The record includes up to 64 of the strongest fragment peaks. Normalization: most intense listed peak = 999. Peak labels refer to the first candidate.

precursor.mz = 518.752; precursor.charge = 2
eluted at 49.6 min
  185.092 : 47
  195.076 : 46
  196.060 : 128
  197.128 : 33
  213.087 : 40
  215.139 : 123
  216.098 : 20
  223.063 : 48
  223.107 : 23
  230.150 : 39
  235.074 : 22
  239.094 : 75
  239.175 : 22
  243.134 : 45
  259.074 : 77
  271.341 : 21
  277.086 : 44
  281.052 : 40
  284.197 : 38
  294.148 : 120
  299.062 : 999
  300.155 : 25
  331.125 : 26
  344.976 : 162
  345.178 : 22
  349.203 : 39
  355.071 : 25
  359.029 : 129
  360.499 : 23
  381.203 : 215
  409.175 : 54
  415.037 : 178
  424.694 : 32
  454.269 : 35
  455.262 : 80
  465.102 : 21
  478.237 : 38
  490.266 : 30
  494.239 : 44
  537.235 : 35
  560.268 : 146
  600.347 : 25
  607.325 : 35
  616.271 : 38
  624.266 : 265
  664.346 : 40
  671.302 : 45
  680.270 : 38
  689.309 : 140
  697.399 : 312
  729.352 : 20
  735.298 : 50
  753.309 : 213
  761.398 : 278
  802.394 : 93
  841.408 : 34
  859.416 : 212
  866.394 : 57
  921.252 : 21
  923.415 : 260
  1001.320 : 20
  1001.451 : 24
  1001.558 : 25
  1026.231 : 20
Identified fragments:
294.148 y2 +M(+15.99)K
409.175 y3 +D
537.235 y4 +Q
624.266 y5 +S
753.309 y6 +E
866.394 y7 +L
923.415 y8 +G
284.197 b3 +LGL
230.150 y2-CH4SO
345.178 y3-CH4SO
560.268 y5-CH4SO
689.309 y6-CH4SO
735.298 y6-H2O
802.394 y7-CH4SO
424.694 y7-H2O++
859.416 y8-CH4SO
Best candidate: LGLESQDM(+15.99)K
Probability correct: 99%
PTMs: oxidation on M8 | Elemental formula: C42H73N11O17S | Intensity explained: 31% | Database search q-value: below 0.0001 | Taxon: Chlorobaculum tepidum
Looks chimeric with: EM(+15.99)PGLM(+15.99)ATR (2+), giving b2 277.086, y4 494.239, y5 607.325, y6 664.346, y7 761.398

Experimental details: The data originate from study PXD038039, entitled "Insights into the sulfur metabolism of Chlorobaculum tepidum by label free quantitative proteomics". The sample comes from Chlorobaculum tepidum TLS. Digestion: trypsin. Precursors were fragmented using HCD.